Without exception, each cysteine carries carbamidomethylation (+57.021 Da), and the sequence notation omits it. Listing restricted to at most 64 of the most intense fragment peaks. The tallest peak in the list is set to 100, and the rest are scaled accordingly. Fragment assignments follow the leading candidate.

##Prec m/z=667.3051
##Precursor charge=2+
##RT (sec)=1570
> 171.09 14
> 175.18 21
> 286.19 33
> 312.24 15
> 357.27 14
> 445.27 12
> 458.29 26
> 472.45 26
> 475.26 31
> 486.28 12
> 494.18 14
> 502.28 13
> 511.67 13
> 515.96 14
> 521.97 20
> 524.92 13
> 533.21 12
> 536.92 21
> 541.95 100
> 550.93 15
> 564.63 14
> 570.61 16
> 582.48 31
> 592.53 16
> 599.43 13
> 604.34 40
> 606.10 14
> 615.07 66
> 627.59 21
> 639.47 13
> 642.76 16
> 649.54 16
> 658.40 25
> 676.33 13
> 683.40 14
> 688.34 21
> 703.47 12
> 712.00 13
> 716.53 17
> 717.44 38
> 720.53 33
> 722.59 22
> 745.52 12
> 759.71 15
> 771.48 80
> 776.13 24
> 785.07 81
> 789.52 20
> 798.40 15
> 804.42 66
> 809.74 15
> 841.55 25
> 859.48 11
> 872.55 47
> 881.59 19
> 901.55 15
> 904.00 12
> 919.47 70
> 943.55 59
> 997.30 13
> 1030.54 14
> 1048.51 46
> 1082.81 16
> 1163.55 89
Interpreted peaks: 175.18 is y1+ +R | 312.24 is y2+ +H | 475.26 is y3+ +Y | 604.34 is y4+ +E | 717.44 is y5+ +L | 804.42 is y6+ +S | 919.47 is y7+ +D | 1048.51 is y8+ +E | 524.92 is y8++ | 1163.55 is y9+ +D | 582.48 is y9++ | 171.09 is b2+ +GL | 286.19 is b3+ +D | 859.48 is b8+ | 458.29 is y3-NH3+ | 1030.54 is y8-H2O+ | 502.28 is a5+ | 658.40 is parent-H2O++
Possible identities:
- GLDEDSLEYHR (99%)
Modifications: none | Error: +0.8 ppm | Share of listed intensity explained: 35% | Bonds covered: 9 of 10 | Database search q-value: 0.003 | Order not shown by the fragments: G1-L2

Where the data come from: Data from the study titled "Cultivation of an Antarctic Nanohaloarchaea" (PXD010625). The sample: run type: fraction series; organism: Candidatus Nanohaloarchaeum antarcticus with Halorubrum lacusprofundi (enrichment co-culture); material: cells (whole cell protein extract); extract: SDS-PAGE gel slice, in-gel trypsin digest; fraction: gel slice 95-175 kDa. Digestion protease: trypsin. Which instrument? Orbitrap Fusion Lumos. MS2 resolution: low (0.5 m/z tolerance).